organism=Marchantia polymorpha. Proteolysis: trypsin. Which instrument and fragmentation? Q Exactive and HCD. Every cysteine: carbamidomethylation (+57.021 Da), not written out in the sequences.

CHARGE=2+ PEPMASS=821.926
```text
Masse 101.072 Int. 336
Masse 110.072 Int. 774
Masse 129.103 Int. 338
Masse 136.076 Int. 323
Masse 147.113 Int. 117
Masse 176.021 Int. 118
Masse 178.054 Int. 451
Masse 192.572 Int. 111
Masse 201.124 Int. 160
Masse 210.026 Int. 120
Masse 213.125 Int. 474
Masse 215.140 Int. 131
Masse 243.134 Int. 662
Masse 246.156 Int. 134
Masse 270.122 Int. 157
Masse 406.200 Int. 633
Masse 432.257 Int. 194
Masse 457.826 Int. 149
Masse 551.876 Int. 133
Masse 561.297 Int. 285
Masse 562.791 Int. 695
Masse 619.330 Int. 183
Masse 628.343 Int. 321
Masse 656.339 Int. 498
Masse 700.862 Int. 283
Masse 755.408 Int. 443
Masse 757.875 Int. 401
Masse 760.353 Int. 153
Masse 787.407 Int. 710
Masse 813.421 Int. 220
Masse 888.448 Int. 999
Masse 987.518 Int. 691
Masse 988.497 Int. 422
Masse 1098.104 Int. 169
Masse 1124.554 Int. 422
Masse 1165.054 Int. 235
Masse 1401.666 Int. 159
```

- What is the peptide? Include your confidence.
  IEYLHVTPEEREK, 0.99

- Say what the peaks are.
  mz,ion
110.072,imm H
129.103,y_1-H2O
136.076,imm Y
147.113,y_1
201.124,VT internal
215.140,a_2
243.134,b_2
406.200,b_3
432.257,y_3
561.297,y_4
562.791,y_9++
619.330,y_10++
628.343,a_5
656.339,b_5
700.862,y_11++
755.408,b_6
787.407,y_6
813.421,p-NH3++
888.448,y_7
987.518,y_8
1124.554,y_9

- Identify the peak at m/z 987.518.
  Peak at m/z 987.518, assigned y_8: the last 8 residues (VTPEEREK), charge 1+.

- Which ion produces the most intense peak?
  Peak m/z 888.448 -> y_7: the last 7 residues (TPEEREK), charge 1+.

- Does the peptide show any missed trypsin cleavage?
  missed=1; after R11.

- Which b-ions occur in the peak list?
  b2, b3, b5 and b6.